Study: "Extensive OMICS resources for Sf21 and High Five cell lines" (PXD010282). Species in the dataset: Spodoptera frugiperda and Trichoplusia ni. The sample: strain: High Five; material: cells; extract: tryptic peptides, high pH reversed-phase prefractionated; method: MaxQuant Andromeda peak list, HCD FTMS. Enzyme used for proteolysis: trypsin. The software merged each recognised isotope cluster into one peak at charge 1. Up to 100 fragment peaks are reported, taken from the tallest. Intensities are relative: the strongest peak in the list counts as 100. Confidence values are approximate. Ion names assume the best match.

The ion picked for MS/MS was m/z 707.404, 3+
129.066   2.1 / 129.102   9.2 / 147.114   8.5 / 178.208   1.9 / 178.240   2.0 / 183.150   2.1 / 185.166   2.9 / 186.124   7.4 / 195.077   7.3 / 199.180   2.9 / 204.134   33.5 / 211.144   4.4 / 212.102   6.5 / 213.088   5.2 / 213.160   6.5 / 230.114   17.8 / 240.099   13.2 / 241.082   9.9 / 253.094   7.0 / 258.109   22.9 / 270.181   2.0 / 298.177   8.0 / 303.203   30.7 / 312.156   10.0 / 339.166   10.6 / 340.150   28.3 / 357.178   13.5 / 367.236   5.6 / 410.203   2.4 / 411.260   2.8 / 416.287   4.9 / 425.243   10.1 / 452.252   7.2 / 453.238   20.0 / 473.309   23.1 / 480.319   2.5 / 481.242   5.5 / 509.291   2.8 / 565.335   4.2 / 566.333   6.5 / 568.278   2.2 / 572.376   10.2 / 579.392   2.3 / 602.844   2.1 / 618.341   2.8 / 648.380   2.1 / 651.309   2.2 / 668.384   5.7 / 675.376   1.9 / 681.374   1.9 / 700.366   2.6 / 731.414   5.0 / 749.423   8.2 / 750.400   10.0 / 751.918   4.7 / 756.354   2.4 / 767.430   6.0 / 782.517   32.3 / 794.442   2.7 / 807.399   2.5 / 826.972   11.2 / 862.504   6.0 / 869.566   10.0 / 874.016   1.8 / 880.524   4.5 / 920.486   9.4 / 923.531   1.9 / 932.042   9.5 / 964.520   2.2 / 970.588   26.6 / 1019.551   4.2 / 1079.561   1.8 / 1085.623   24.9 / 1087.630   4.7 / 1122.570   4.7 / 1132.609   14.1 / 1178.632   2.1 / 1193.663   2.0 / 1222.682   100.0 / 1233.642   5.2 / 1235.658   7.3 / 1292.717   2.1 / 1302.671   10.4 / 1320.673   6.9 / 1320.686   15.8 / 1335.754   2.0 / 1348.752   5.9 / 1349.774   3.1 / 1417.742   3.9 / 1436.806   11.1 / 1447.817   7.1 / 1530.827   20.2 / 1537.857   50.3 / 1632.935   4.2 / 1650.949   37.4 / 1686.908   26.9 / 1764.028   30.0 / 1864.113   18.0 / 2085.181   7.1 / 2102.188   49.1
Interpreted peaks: y1+ +K at 147.114, y2+ +G at 204.134, y3+ +V at 303.203, y4+ +I at 416.287, y5+ +G at 473.309, y6+ +V at 572.376, y8+ +PL at 782.517, y10+ +TS at 970.588, y11+ +D at 1085.623, y12+ +H at 1222.682, y13+ +I at 1335.754, y13++ at 668.384, y14+ +T at 1436.806, y15+ +T at 1537.857, y16+ +L at 1650.949, y17+ +L at 1764.028, y18++ +V at 932.042, b2+ +QE at 258.109, b3+ +V at 357.178, y1-H2O+ at 129.102, y2-H2O+ at 186.124, y12-H2O++ at 602.844, y16-H2O+ at 1632.935, y17-NH3++ at 874.016, y18-NH3++ at 923.531, b2-H2O+ at 240.099, b2-NH3+ at 241.082, b3-H2O+ at 339.166, b3-NH3+ at 340.150, b4-H2O+ at 452.252, b4-NH3+ at 453.238, b5-H2O+ at 565.335, b7-H2O+ at 767.430, b8-H2O+ at 880.524, b9-H2O++ at 509.291, b10-H2O+ at 1132.609, b11-H2O+ at 1233.642, b12-H2O+ at 1320.673, b13-H2O+ at 1417.742, b14-H2O+ at 1530.827, b16-H2O+ at 1686.908, a2+ at 230.114, int(PL-CO) at 183.150, int(VL-CO) at 185.166, int(PL) at 211.144, int(VL) at 213.160, int(HD) at 253.094, int(LVG) at 270.181, int(SPL) at 298.177, int(PLVG) at 367.236, int(PLVGI) at 480.319
Candidates: {"QEVLLTTIHDTSPLVGIVGK": "99%"}
Mods: none
Elemental formula: C95H162N24O30
Theoretical neutral mass: 2119.1889 Da
Explained intensity: 71%
Backbone bonds with an ion: 16 of 19
Neutral mass: 2119.190 Da
Residues whose order the peaks leave open: Q1-E2, T11-S12, P13-L14